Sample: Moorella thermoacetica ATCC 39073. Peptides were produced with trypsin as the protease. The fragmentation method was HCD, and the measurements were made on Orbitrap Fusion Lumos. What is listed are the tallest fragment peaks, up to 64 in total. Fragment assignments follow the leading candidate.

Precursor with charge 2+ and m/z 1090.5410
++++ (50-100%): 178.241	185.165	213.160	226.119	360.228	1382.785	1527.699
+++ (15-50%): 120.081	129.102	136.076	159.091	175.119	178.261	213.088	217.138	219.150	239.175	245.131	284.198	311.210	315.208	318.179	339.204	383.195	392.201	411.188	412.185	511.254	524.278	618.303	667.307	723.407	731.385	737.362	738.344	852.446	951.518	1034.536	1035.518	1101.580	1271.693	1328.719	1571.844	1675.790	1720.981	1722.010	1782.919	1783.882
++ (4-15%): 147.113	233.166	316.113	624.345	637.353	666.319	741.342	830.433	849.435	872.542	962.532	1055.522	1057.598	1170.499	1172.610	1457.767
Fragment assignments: y1 at 147.113; y3 at 360.228; y5 at 618.303; y6 at 731.385; y9 at 1101.580; y11 at 1271.693; y14 at 1675.790; b2 at 245.131; b3 at 392.201; y1-H2O at 129.102; a2 at 217.138; F immonium at 120.081
First choice: MLFIC(cam)DEAVEQLLEENVK (prob. 98%)
Elemental formula: C95H154N22O32S2
Mass error: +6.1 ppm
Explained intensity: 20%
Bonds covered: 9 of 17
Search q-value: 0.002
Observed mass: 2179.067 Da